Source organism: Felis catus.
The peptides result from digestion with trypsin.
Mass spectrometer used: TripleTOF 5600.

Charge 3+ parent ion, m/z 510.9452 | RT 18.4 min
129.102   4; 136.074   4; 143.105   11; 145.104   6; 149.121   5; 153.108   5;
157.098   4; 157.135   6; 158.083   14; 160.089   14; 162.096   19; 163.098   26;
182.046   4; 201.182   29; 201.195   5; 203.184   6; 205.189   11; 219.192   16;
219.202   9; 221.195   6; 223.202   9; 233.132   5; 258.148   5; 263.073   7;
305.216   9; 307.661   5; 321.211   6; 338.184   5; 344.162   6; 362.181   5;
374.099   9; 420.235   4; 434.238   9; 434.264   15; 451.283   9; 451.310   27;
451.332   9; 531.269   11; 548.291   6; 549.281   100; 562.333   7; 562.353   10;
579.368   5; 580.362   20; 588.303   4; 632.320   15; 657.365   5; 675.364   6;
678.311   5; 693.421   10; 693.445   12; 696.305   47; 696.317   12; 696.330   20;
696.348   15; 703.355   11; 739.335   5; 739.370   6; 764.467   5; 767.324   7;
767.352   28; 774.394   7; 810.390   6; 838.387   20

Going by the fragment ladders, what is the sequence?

At charge 3+, a precursor m/z of 510.9452 gives a neutral mass of 1529.814 Da.

y series (read from the C-terminus; start 19.018, water plus a proton):
y1 451.310: +432.292 = K(+304.21)
y2 580.362: +129.052 = E
y3 693.445: +113.083 = L/I
y4 764.467: +71.022 = A
Delta mass, final y ion to intact peptide (MH+): 766.35 = a gap, not read here

b ions in order from the N-terminus, measured from a proton (1.007):
b2 549.281: +548.274 = a gap that may be D + E, or M(+15.99) + P, after taking off the terminal +304.21 (this step gives no order)
b3 696.317: +147.036 = M(+15.99)
b4 767.352: +71.035 = A
b5 838.387: +71.035 = A
What remains between the final b ion and the whole peptide (MH+, less water)? 674.42 = a gap, not read here

The steps fix [548.274]M(ox)AALEK(itraq8), where a mass stands for residues that they leave open. L stands for leucine or isoleucine, which have the same mass.

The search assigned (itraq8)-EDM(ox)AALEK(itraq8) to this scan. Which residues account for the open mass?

(itraq8)-ED accounts for the 548.274 gap (calc. 548.275).
The peptide's calculated mass is 1529.822 Da.

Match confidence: 99%
Peak labels:
451.310	y1
531.269	b2-H2O
549.281	b2
562.353	y2-H2O
580.362	y2
632.320	b3-CH4SO
678.311	b3-H2O
693.445	y3
696.317	b3
703.355	b4-CH4SO
764.467	y4
767.352	b4
774.394	b5-CH4SO
810.390	a5
838.387	b5